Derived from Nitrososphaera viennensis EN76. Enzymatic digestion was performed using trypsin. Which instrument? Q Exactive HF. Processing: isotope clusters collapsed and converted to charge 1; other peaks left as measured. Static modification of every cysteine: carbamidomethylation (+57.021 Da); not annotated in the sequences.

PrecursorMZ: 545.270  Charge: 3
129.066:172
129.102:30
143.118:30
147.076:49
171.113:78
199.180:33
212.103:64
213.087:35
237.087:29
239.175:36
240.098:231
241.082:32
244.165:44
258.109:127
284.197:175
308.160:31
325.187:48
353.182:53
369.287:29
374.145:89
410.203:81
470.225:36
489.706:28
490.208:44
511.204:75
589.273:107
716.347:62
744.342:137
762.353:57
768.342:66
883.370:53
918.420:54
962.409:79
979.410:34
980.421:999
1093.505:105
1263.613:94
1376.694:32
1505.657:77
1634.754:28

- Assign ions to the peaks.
  237.087 (y1+ +W[+31.9898]) | 374.145 (y2+ +H) | 511.204 (y3+ +H) | 768.342 (y5+ +EK) | 883.370 (y6+ +D) | 980.421 (y7+ +P) | 1093.505 (y8+ +I) | 1263.613 (y10+ +GL) | 1376.694 (y11+ +I) | 258.109 (b2+ +EQ) | 962.409 (y7-H2O+) | 240.098 (b2-H2O+) | 241.082 (b2-NH3+) | 353.182 (b3-H2O+) | 410.203 (b4-H2O+) | 143.118 (internal-IG-CO) | 171.113 (internal-IG) | 213.087 (internal-PD) | 284.197 (internal-IGL) | 470.225 (internal-PDEK) | 744.342 (internal-PDEKHH)

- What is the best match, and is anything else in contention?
  * EQIGLIPDEKHHW[+31.9898] (probable, 90%)

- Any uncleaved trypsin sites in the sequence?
  1; cleavage was missed after K10.

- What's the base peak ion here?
  The m/z 980.421 peak is y7+, meaning the last 7 residues (PDEKHHW), charge 1+.

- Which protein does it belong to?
  Uncharacterized protein (NVIE_004540, A0A060HGB8), residues 70 to 82.